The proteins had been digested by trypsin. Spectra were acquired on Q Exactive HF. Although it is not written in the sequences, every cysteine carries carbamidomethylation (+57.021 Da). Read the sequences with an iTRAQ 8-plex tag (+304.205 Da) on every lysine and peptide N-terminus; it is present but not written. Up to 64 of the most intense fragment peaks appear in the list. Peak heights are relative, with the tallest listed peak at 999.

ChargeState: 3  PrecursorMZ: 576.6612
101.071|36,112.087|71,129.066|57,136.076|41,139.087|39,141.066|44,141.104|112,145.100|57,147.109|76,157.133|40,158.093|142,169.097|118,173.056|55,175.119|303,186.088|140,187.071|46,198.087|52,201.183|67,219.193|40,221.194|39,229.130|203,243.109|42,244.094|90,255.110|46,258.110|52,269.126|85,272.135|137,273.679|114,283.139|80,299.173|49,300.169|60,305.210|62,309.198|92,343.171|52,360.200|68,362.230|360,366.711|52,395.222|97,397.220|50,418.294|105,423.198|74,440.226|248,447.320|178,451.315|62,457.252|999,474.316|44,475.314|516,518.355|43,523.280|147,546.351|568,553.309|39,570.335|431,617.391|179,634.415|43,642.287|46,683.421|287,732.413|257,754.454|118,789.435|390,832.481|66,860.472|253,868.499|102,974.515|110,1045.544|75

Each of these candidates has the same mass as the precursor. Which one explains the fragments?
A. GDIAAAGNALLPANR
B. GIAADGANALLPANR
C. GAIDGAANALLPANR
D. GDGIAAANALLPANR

B, peptide GIAADGANALLPANR. Tally of matched b and y ions: 13 for A, 17 for B, 14 for C and 13 for D.

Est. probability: 0.99
Fragment matches: {"internal GA-CO": 101.071, "R-NH3 immonium": 112.087, "internal GA": 129.066, "y1-NH3": 158.093, "internal PA": 169.097, "internal DG": 173.056, "y1": 175.119, "internal AN": 186.088, "internal AD": 187.071, "y4²⁺": 229.130, "internal GAN": 243.109, "internal ADG": 244.094, "y2-NH3": 272.135, "internal PAN": 283.139, "internal NAL": 299.173, "whole tag": 305.210, "y3-NH3": 343.171, "y3": 360.200, "b1": 362.230, "y4-NH3": 440.226, "a2": 447.320, "y4": 457.252, "b2": 475.314, "a3": 518.355, "b3": 546.351, "y5-NH3": 553.309, "y5": 570.335, "b4": 617.391, "y6": 683.421, "b5": 732.413, "y7": 754.454, "b6": 789.435, "a7": 832.481, "b7": 860.472, "y8": 868.499, "b8": 974.515, "b9": 1045.544}